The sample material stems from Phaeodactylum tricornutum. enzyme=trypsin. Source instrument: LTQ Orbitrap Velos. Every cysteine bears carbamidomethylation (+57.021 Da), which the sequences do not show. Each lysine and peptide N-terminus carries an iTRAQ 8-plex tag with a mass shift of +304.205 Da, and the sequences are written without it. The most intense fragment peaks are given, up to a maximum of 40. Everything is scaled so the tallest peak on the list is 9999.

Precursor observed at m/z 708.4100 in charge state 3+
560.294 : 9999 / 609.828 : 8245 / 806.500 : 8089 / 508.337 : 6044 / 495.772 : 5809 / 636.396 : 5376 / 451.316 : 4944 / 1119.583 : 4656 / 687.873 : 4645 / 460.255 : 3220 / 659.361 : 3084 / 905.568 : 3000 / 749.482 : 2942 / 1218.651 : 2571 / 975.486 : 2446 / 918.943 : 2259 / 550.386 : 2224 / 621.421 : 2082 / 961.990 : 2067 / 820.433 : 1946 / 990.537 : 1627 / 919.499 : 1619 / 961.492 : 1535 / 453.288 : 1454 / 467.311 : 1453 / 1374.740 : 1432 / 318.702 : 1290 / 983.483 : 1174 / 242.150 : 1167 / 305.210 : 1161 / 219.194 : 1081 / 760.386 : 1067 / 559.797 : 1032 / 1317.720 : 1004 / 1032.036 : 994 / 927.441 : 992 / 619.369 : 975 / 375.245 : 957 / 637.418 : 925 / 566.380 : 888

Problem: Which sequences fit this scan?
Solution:
1. GSEIEVAQ[Deamidated]VVGIQGK (prob. 0.99)

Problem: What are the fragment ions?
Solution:
242.150	internal IQ
305.210	intact tag
318.702	y3 2+
375.245	y4 2+
451.316	y1
453.288	y6 2+
508.337	y2
560.294	b3-H2O
619.369	y3-NH3
636.396	y3
749.482	y4
806.500	y5
820.433	b5
905.568	y6
919.499	b6
990.537	b7
1119.583	b8
1218.651	b9
1317.720	b10
1374.740	b11

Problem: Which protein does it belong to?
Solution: Proteasome alpha 1 subunit (PHATRDRAFT_53939, B7FRJ8), residues 209 to 223.

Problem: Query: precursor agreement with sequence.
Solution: m/z calculated: 708.4104. Resulting error: -0.6 ppm.

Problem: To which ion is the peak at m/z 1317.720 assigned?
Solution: That's b10 at m/z 1317.720, in other words the first 10 residues (GSEIEVAQVV), charge 1+.